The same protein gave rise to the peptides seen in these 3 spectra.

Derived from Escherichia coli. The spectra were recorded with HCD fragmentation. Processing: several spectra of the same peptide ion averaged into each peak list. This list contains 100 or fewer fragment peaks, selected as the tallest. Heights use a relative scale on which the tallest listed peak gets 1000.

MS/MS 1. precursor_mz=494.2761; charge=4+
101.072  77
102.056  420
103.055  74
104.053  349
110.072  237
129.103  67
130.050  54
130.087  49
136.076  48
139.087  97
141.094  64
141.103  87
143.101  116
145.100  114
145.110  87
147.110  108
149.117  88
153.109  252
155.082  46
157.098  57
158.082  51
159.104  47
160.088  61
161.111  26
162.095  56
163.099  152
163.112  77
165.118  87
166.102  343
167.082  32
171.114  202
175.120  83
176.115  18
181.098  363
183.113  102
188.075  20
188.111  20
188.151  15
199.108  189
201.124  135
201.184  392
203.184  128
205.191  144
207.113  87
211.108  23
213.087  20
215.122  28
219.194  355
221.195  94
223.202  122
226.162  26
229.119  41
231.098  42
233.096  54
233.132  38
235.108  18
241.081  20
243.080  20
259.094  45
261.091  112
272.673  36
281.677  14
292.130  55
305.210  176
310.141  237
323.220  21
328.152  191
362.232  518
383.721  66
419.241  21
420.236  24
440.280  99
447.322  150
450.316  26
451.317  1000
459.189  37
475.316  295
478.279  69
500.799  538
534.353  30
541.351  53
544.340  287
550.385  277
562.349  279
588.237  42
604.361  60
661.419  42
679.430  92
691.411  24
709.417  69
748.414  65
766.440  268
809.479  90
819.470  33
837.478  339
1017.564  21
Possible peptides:
  (+304.21)-GLSFGAPTEMEVK(+304.21), probability 99%
Peak identities:
451.317	y1 +K(+304.21)
226.162	y1^2
550.385	y2 +V
679.430	y3 +E
362.232	b1 +(+304.21)-G
475.316	b2 +L
562.349	b3 +S
709.417	b4 +F
766.440	b5 +G
837.478	b6 +A
661.419	y3-H2O
544.340	b3-H2O
691.411	b4-H2O
819.470	b6-H2O
1017.564	b8-H2O
447.322	a2
534.353	a3
809.479	a6
292.130	SFG internal
310.141	PTE-H2O internal
328.152	PTE internal
459.189	PTEM internal
588.237	PTEME internal
102.056	imm. E
104.053	imm. M
305.210	cleaved tag

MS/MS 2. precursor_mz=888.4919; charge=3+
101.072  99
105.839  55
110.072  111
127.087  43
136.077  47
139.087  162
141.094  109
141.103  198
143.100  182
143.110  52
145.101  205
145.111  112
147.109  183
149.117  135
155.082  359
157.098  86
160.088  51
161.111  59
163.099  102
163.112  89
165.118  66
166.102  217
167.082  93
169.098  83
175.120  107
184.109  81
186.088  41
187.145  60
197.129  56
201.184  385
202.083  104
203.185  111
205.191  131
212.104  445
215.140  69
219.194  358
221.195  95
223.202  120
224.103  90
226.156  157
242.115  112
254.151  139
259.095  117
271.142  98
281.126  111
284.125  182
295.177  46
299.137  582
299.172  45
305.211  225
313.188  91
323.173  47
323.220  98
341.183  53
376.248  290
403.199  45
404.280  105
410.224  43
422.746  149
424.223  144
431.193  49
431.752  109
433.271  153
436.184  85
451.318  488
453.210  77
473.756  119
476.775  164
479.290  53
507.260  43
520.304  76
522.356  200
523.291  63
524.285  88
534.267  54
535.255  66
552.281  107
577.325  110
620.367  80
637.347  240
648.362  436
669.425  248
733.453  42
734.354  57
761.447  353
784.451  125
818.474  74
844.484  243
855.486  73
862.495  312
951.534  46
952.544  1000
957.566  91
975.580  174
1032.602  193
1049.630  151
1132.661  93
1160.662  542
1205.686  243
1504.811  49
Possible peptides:
  (+304.21)-AGSGALTLGQPNSPGVPADFAK(+304.21), probability 99%
Peak identities:
451.318	y1 +K(+304.21)
522.356	y2 +A
669.425	y3 +F
784.451	y4 +D
855.486	y5 +A
952.544	y6 +P
476.775	y6^2
1205.686	y9 +PGV
376.248	b1 +(+304.21)-A
433.271	b2 +G
520.304	b3 +S
577.325	b4 +G
648.362	b5 +A
761.447	b6 +L
862.495	b7 +T
975.580	b8 +L
1032.602	b9 +G
1160.662	b10 +Q
844.484	b7-H2O
957.566	b8-H2O
620.367	a5
733.453	a6
1132.661	a10
202.083	GSG internal
224.103	SPG-H2O internal
242.115	SPG internal
254.151	PGV internal
281.126	PNS-H2O internal
284.125	PAD internal
299.137	PNS internal
299.172	LGQ internal
341.183	SPGV internal
431.193	PADF internal
453.210	PNSPG internal
552.281	PNSPGV internal
101.072	imm. Q
305.211	cleaved tag

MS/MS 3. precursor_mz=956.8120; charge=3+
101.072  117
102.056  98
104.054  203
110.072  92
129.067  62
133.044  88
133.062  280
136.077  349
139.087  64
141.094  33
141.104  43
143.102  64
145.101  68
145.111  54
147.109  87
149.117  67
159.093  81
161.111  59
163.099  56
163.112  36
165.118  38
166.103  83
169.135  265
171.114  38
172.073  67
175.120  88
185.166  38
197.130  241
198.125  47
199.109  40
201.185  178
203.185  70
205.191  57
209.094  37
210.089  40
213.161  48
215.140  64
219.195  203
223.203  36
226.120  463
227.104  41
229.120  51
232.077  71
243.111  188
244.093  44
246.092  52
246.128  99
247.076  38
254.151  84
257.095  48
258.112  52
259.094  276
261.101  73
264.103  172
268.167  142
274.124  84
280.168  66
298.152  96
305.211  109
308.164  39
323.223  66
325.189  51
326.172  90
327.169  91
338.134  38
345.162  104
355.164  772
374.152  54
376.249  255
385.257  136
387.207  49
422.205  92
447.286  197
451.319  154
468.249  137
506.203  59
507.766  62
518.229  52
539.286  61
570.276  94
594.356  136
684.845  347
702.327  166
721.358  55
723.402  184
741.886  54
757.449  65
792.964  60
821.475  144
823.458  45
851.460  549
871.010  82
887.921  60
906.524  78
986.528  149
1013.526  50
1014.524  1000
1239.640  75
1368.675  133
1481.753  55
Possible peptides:
  (+304.21)-AAFEQYPQEIAC(+57.02)IIVEPVAGNMN, probability 99%
Peak identities:
133.062	y1 +N
264.103	y2 +M
506.203	y5 +AGN
702.327	y7 +PV
376.249	b1 +(+304.21)-A
447.286	b2 +A
594.356	b3 +F
723.402	b4 +E
851.460	b5 +Q
1014.524	b6 +Y
1239.640	b8 +PQ
1368.675	b9 +E
1481.753	b10 +I
246.092	y2-H2O
247.076	y2-NH3
823.458	a5
986.528	a6
243.111	AGN internal
268.167	PVA internal
308.164	VEP-H2O internal
325.189	PVAG internal
326.172	VEP internal
345.162	IAC(+57.02) internal
355.164	PQE internal
374.152	AGNM internal
387.207	C(+57.02)II internal
468.249	PQEI internal
518.229	EQYP internal
539.286	PQEIA internal
570.276	PVAGNM internal
101.072	imm. Q
102.056	imm. E
104.054	imm. M
133.044	imm. C(cam)
136.077	imm. Y
305.211	cleaved tag

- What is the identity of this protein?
  Glutamate-1-semialdehyde 2,1-aminomutase (hemL, P23893).

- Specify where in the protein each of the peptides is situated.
  GLSFGAPTEMEVK (82-94), AGSGALTLGQPNSPGVPADFAK (153-174), AAFEQYPQEIACIIVEPVAGNMN (189-211).

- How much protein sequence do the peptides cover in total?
  Coverage 14% (58/426 residues).